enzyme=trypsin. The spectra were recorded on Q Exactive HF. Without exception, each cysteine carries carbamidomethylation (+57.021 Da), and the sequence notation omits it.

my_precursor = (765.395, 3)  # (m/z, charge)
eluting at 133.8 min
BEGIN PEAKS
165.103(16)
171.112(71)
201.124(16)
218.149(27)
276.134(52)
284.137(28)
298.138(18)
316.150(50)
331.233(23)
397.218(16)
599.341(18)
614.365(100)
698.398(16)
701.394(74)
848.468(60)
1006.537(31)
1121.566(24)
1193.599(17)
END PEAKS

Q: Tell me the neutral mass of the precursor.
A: Mass (neutral) 2293.163 Da, computed as (m/z − 1.00728) × 3.

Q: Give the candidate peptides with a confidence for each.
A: AVLDSLVFQEADGTFSPWLAK
Reliability: very strong

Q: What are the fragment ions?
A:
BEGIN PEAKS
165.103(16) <n/a>
171.112(71) <b2>
201.124(16) <y2-NH3>
218.149(27) <y2>
276.134(52) <internal FQ>
284.137(28) <internal PW>
298.138(18) <internal LDS-H2O>
316.150(50) <internal LDS>
331.233(23) <y3>
397.218(16) <n/a>
599.341(18) <b6>
614.365(100) <y5>
698.398(16) <b7>
701.394(74) <y6>
848.468(60) <y7>
1006.537(31) <y9>
1121.566(24) <y10>
1193.599(17) <n/a>
END PEAKS

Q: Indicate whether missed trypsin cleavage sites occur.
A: Missed sites: 0.

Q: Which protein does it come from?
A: ABC transporter substrate-binding protein (F6W70_09895, A0AAD4A0L7, Microbacterium maritypicum), residues 69 to 89 (shared; other genes: 2).